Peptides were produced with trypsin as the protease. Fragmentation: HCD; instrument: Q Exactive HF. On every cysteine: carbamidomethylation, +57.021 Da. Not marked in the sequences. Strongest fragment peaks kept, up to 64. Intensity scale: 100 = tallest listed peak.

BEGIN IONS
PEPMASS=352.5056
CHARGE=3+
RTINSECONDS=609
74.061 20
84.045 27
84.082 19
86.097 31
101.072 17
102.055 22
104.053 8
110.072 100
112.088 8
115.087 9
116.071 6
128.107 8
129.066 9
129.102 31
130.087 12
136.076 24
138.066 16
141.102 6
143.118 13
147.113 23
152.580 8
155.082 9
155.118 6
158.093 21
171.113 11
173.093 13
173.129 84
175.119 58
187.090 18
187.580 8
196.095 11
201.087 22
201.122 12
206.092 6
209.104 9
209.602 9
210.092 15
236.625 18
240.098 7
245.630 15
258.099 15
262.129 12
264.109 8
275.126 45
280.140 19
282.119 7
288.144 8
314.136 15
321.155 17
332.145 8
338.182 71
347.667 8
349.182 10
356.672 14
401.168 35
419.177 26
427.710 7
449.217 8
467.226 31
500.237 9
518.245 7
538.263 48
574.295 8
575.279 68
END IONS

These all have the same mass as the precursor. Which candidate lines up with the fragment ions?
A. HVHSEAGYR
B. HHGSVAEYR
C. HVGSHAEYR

B; HHGSVAEYR.

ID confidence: firm, 99%
Fragment assignments: y1 at 175.12, y2 at 338.18, y3 at 467.23, y4 at 538.26, b2 at 275.13, b2 2+ at 138.07, b3 at 332.15, b4 at 419.18, b4 2+ at 210.09, b5 at 518.25, y1-NH3 at 158.09, y2-NH3 at 321.16, y3-H2O at 449.22, b3-H2O at 314.14, b4-H2O at 401.17, b4-H2O 2+ at 201.09, b5-H2O at 500.24, internal VA-CO at 143.12, internal VA at 171.11, internal HGS-H2O at 264.11, internal HGS at 282.12, immonium E-H2O at 84.05, immonium E at 102.06, immonium H at 110.07, immonium R-NH3 at 112.09, immonium Y at 136.08